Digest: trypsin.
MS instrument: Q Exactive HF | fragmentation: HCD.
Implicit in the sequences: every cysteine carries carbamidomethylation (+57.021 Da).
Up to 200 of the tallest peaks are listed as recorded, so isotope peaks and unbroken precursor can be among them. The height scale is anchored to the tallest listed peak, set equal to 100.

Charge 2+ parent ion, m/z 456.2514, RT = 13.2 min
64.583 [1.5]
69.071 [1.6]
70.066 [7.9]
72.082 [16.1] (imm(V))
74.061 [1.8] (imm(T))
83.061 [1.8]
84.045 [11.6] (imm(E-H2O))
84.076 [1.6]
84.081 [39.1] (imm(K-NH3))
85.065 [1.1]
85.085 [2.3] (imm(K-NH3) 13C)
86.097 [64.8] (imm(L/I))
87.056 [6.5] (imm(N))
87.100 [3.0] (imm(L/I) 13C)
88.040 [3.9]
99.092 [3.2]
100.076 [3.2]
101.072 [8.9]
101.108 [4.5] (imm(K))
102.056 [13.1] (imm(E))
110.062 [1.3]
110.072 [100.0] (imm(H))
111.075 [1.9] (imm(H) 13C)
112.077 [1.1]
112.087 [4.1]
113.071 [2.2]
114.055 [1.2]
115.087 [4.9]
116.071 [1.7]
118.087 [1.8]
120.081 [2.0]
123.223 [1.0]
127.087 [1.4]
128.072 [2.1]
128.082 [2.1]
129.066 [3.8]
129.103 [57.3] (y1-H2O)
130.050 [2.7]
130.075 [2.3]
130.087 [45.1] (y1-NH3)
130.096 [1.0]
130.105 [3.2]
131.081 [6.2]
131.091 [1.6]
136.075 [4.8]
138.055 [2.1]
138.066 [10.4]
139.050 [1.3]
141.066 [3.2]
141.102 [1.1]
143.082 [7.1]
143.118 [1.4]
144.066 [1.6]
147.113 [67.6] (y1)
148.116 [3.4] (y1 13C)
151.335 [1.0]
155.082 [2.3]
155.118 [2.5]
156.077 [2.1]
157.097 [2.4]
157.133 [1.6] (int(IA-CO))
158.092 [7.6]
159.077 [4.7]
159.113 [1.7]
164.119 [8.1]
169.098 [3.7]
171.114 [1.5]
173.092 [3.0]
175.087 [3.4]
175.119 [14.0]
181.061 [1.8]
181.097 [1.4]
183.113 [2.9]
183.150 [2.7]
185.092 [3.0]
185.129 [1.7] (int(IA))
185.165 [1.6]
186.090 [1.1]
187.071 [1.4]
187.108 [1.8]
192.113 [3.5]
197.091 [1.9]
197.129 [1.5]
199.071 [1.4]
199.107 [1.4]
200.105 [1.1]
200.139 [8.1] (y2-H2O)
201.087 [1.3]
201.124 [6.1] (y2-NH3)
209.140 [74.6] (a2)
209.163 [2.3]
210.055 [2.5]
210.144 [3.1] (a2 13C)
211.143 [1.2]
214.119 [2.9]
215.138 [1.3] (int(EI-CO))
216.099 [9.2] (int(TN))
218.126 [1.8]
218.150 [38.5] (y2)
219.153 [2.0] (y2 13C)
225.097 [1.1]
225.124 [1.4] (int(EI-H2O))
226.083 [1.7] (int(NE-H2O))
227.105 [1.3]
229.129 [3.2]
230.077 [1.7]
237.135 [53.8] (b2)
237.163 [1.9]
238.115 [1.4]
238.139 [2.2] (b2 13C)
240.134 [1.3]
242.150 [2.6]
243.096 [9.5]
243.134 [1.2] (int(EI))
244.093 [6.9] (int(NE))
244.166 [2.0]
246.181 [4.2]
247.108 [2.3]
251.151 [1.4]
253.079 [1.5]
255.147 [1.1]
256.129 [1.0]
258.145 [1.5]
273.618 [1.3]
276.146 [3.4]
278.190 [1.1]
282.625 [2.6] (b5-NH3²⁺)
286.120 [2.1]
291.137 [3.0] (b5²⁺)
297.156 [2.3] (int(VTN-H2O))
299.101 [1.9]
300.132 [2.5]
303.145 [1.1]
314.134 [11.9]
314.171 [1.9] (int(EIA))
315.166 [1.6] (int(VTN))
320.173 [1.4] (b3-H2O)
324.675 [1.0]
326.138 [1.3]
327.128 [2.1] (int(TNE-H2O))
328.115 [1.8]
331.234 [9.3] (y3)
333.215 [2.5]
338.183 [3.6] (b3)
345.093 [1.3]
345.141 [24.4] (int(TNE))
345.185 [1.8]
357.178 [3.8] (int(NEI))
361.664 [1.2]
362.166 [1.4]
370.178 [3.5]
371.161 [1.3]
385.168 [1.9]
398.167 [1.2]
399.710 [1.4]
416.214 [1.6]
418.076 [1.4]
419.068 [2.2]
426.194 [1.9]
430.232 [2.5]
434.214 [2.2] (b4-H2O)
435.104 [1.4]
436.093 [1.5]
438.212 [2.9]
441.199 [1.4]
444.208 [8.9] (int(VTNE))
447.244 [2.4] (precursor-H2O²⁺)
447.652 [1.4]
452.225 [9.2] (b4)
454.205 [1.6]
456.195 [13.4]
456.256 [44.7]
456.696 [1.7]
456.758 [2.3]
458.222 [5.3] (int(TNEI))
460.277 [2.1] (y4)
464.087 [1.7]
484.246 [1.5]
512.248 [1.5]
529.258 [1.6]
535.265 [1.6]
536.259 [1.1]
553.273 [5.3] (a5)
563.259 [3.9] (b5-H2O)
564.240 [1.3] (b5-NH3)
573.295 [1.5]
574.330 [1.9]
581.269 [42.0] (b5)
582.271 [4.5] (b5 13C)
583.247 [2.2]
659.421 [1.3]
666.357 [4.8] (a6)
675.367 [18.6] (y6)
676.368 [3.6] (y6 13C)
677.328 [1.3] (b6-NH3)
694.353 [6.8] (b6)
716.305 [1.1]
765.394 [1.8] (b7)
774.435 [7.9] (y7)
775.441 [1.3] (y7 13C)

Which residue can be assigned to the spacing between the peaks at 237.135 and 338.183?
The separation is 101.048, consistent with threonine (T) at residue mass 101.048.

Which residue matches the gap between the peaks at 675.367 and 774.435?
gap=99.068; residue=valine (V); residue mass=99.068

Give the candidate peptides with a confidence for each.
HVTNEIAK
Estimated probability: 99%
Close rivals: nothing close

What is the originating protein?
Conserved secreted protein (C33C12.4, O16576, Caenorhabditis elegans), residues 81 to 88.

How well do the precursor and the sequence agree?
m/z calculated: 456.2509. Resulting error: +1.1 ppm.

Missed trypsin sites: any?
None were missed.

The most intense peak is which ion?
For m/z 110.072, the assignment is imm(H): the immonium ion of histidine.